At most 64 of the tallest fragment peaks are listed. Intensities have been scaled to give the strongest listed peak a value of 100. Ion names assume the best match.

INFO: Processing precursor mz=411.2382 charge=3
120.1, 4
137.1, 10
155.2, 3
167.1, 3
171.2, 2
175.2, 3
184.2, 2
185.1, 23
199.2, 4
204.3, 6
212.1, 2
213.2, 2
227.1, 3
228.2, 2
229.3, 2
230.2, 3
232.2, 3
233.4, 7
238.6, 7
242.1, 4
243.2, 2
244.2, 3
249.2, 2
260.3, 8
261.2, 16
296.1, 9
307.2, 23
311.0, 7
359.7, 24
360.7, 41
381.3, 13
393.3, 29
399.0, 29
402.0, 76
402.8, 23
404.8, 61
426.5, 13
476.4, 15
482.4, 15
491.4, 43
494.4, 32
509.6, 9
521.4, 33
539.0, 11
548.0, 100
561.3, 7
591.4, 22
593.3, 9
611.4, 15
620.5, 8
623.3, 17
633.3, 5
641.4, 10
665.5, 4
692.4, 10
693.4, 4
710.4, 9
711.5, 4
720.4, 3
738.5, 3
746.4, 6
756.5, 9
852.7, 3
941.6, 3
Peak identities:
* 120.1 = imm(F)
* 137.1 = y1-H2O
* 155.2 = y1
* 249.2 = b2-NH3
* 296.1 = y5²⁺
* 360.7 = y6-H2O²⁺
* 381.3 = b3
* 426.5 = y7²⁺
* 476.4 = y4
* 494.4 = b4
* 591.4 = y5
* 641.4 = b5
* 738.5 = y6
* 756.5 = b6
* 941.6 = b8
Candidates:
#1 VR(+10.01)DLFDNAK(+8.01)K(+8.01): 99%
Molecular formula: C35[13C]18H88N8[15N]8O16
Monoisotopic mass: 1230.6931 Da
Error: -0.3 ppm
Bond coverage: 6 of 9
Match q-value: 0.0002
Protein's organism: Staphylococcus aureus
Observed mass: 1230.693 Da
Stretches of unproven order: V1-D3, N7-A8

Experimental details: The origin of the sample is Staphylococcus aureus subsp. aureus str. Newman. The sample: strain: Newman; material: cells; medium: chemically defined medium without methionine; treatment: methionine addition after methionine deprivation; dose: 10 mM methionine. Cleavage enzyme: trypsin. Fragments were measured at unit resolution, so match them within 0.5 m/z.